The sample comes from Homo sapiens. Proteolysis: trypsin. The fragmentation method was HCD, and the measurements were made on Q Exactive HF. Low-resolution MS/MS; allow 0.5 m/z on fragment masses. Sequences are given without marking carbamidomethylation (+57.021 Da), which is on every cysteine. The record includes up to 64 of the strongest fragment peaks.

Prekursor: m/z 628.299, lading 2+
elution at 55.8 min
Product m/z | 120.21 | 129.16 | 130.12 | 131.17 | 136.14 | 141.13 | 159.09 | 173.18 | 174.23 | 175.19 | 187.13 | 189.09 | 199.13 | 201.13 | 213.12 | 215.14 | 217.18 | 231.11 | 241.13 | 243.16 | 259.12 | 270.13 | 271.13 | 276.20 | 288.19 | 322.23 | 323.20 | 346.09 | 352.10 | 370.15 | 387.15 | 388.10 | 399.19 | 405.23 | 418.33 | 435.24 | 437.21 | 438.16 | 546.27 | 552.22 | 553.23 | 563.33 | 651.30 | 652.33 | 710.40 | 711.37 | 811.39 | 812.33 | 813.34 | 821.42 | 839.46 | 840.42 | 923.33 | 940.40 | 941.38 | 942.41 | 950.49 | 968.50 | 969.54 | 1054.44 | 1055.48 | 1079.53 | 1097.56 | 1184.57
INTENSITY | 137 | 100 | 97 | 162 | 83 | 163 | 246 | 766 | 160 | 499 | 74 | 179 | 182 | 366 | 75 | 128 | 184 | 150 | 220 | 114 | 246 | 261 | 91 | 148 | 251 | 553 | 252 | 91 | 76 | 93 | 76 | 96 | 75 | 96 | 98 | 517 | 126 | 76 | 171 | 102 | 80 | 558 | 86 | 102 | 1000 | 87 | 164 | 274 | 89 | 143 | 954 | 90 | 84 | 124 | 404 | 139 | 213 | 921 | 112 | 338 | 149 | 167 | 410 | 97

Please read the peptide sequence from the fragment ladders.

The precursor at m/z 628.299, charge 2+, has a neutral mass of 1254.583 Da.

y ladder, starting at 19.018 for water plus a proton, read from the C-terminus:
y1 175.19: +156.17 = R
y3 435.24: +260.05 = a gap that may be E + M, or F + L/I, or L/I + M(+15.99), or P + Y (this step gives no order)
y4 563.33: +128.09 = K/Q
y5 710.40: +147.07 = F
y6 839.46: +129.06 = E
y7 968.50: +129.04 = E
y8 1097.56: +129.06 = E
y9 1184.57: +87.01 = S
MH+ minus the last y ion: 71.02 = A

The b ions, taken from the N-terminus, build up from a proton (1.007):
b2 159.09: +158.08 = a gap that may be A + S, or G + T (this step gives no order)
b ion 546.27: +387.18 = an unread stretch

Combined: ASEEEF(K/Q)<gap 260.05>R. These steps give only the mass of each gap.

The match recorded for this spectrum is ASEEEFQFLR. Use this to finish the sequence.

260.05: FL, 260.152 by calculation
Peptide mass: 1254.588 Da (calculated).

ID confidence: 0.99
Peaks accounted for: 120.21 -> imm(F) | 131.17 -> a(2) | 141.13 -> b(2)-H2O | 159.09 -> b(2) | 175.19 -> y(1) | 270.13 -> b(3)-H2O | 288.19 -> y(2) or b(3) | 399.19 -> b(4)-H2O | 418.33 -> y(3)-NH3 | 435.24 -> y(3) | 546.27 -> b(5) | 563.33 -> y(4) | 710.40 -> y(5) | 711.37 -> y(5) isotope | 821.42 -> b(7) or y(6)-H2O | 839.46 -> y(6) | 840.42 -> y(6) isotope | 940.40 -> a(8) | 950.49 -> y(7)-H2O or b(8)-H2O | 968.50 -> y(7) | 969.54 -> y(7) isotope | 1079.53 -> y(8)-H2O | 1097.56 -> y(8) | 1184.57 -> y(9)